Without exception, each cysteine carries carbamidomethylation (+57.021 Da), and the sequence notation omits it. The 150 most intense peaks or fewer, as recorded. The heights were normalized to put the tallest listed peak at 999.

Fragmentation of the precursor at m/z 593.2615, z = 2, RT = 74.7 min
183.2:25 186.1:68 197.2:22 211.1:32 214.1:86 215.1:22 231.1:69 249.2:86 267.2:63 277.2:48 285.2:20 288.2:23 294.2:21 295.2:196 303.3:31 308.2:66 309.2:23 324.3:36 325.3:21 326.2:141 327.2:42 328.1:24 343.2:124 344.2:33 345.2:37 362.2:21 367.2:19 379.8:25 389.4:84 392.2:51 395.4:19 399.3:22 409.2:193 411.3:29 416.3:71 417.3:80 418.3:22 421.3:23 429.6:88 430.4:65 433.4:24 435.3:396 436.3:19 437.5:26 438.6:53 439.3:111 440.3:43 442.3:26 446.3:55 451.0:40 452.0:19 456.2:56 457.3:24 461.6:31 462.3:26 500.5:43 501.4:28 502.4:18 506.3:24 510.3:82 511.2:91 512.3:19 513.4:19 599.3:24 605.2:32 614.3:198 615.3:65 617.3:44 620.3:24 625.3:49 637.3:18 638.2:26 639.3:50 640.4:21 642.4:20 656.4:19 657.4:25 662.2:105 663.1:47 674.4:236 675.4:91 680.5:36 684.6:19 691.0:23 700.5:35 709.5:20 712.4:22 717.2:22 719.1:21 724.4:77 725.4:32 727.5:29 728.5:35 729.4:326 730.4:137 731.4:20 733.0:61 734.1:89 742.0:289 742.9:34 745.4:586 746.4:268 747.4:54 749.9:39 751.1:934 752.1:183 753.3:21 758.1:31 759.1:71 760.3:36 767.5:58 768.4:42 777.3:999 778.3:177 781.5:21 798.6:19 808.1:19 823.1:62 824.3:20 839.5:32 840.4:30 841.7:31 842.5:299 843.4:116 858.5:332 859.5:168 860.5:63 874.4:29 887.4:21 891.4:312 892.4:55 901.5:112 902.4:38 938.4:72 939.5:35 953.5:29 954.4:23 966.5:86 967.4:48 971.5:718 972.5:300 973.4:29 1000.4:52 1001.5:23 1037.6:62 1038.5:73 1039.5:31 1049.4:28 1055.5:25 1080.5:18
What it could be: {"M(+15.99)FNPNMPYR": 0.98}
Mods: oxidation on M1; Formula: C52H76N14O14S2; Calculated monoisotopic mass: 1184.5107 Da; Mass error: -1.9 ppm; Bond coverage: 4 of 8; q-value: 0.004; Order not shown by the fragments: P4-M6, P7-R9
Peak assignments: 435.3 (y3); 777.3 (y6); 389.4 (y6^2); 891.4 (y7); 1038.5 (y8); 295.2 (b2); 409.2 (b3); 417.3 (y3-H2O); 874.4 (y7-NH3); 392.2 (b3-NH3); 267.2 (a2); 436.3 (y3 13C); 778.3 (y6 13C); 892.4 (y7 13C); 1039.5 (y8 13C)

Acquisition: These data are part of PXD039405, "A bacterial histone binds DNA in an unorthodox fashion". Conditions of this sample: organism: Bdellovibrio bacteriovorus; material: cells; extract: sucrose gradient top fraction (soluble cytosolic proteins); method: LTQ Orbitrap Velos, CID, 120 min stepped gradient. Proteins were proteolysed with trypsin. The peptide ions were fragmented by CID. MS2 resolution: low (0.5 m/z tolerance).